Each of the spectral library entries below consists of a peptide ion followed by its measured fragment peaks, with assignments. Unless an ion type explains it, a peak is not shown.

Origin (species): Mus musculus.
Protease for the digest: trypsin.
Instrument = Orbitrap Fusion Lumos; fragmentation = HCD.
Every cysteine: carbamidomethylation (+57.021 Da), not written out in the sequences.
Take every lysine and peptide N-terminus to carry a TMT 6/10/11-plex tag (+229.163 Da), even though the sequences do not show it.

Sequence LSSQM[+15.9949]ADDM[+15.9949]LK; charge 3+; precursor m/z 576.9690
peak 645.377 100 b4
peak 376.276 83 y1
peak 489.360 62 y2
peak 517.318 36 b3
peak 230.170 34 cleaved tag
peak 687.424 28 y4-CH4SO
peak 572.397 23 y3-CH4SO
peak 430.286 22 b2
peak 802.450 21 y5-CH4SO
peak 617.382 20 a4
peak 343.254 16 b1
peak 728.414 15 b5-CH4SO
peak 499.308 14 b3-H2O
peak 792.412 14 b5
peak 873.487 14 y6-CH4SO
peak 627.367 13 b4-H2O
peak 636.395 10 y3
peak 914.478 10 b7-CH4SO
peak 751.422 10 y4
peak 1029.506 9 b8-CH4SO
peak 489.324 7 a3
Match probability: 99%

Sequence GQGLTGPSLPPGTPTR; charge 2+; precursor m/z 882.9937
peak 725.395 100 y7
peak 927.510 70 b8
peak 585.356 66 b4
peak 472.272 63 b3
peak 230.170 57 cleaved tag
peak 1023.571 53 b9-NH3
peak 708.369 53 y7-NH3
peak 686.404 53 b5
peak 1040.594 52 b9
peak 557.361 50 a4
peak 743.425 48 b6
peak 1012.599 43 a9
peak 1079.584 39 y11
peak 287.192 38 b1
peak 415.250 35 b2
peak 1180.631 34 y12
peak 1022.571 32 y10
peak 175.119 28 y1
peak 387.255 27 a2
peak 373.219 26 y3
peak 356.193 25 y3-NH3
peak 628.341 24 y6
peak 899.515 22 a8
peak 909.499 21 b8-H2O
peak 353.182 20 int(PPGT)
Match probability: 99%